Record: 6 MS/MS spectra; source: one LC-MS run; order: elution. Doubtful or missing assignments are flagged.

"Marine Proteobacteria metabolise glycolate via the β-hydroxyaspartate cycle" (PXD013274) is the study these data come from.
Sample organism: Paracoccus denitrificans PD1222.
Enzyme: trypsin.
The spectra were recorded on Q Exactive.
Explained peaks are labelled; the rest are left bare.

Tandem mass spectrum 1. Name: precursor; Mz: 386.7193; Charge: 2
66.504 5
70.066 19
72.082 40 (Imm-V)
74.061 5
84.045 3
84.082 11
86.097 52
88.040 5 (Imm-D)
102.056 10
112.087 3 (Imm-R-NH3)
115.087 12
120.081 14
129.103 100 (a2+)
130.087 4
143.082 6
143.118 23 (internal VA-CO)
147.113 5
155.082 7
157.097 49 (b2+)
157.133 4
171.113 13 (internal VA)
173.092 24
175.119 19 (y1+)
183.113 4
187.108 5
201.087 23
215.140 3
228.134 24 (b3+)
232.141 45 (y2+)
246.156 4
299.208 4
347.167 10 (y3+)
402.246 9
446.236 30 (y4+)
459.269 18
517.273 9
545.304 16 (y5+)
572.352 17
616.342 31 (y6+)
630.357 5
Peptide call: GVAVVDGR
Certainty: high
Runners-up: none close

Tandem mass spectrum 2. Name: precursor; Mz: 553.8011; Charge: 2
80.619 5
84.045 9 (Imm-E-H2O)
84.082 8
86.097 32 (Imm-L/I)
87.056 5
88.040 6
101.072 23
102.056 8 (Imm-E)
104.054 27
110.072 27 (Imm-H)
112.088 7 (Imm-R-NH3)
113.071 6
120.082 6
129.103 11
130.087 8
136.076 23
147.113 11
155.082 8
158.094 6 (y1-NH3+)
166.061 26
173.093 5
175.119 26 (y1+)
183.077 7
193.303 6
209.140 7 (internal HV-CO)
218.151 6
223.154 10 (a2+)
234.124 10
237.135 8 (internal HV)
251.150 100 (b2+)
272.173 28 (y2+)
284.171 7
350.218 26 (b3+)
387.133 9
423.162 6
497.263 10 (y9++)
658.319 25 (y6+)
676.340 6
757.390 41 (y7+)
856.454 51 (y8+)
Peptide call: LHVVGAEEPR
Certainty: very high
Runners-up: none close

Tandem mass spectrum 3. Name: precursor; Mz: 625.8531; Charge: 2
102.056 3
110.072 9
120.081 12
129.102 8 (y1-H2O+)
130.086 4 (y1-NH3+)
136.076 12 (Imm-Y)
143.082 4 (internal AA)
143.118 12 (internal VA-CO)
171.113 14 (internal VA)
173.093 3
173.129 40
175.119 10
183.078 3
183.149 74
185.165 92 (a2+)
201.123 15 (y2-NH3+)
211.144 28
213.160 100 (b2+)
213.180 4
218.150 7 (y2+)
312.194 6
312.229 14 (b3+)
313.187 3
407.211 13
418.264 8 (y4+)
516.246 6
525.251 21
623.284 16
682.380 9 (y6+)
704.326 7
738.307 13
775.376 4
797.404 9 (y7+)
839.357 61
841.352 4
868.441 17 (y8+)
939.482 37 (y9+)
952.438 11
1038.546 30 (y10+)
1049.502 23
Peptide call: VLVAADYTTVAK
Certainty: high
Runners-up: none close
Probable second peptide in the scan: SLPITDTDMTR (2+), giving y1+ 175.12, y3+ 407.21, y5+ 623.28, y6+ 738.31, y7+ 839.36, y8+ 952.44

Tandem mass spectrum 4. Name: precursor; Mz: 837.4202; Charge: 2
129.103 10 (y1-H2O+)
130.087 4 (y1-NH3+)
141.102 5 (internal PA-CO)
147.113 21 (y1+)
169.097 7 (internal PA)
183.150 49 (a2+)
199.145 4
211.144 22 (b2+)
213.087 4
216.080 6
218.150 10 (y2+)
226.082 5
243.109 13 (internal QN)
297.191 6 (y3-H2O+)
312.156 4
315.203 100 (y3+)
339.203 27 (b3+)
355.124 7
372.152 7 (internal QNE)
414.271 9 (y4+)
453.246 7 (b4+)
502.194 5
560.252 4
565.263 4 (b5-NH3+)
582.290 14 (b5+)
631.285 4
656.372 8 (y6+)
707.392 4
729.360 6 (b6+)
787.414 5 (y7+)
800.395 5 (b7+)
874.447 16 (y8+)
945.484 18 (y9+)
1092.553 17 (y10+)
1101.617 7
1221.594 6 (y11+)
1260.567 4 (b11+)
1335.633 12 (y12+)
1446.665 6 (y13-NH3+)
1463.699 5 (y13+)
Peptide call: PIQNEFASMNQVPAK
Certainty: high
Runners-up: none close

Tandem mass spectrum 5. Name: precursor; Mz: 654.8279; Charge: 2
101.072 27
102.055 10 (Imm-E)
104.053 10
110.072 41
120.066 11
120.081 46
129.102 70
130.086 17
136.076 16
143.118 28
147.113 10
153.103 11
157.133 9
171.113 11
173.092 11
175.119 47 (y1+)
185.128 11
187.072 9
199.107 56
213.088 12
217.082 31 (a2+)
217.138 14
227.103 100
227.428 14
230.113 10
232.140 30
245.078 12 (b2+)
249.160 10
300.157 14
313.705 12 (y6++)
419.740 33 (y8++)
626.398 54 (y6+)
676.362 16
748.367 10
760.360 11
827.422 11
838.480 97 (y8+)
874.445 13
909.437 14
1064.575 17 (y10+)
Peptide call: DEPEPDPVAALR
Certainty: low
Runners-up: none close

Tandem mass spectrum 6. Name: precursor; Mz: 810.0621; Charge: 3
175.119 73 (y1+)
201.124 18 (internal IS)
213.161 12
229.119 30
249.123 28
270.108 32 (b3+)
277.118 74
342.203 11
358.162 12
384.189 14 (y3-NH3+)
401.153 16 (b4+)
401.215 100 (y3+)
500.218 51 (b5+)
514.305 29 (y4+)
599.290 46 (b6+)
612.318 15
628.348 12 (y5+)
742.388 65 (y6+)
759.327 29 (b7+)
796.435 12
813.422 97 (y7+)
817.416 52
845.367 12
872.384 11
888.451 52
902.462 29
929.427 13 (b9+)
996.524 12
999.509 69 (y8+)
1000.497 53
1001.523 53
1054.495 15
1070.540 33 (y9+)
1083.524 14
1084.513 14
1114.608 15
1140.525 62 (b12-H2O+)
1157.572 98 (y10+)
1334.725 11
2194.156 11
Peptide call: PGDMVVC(cam)LGAGTISAWANNLPER
Certainty: high
Runners-up: none close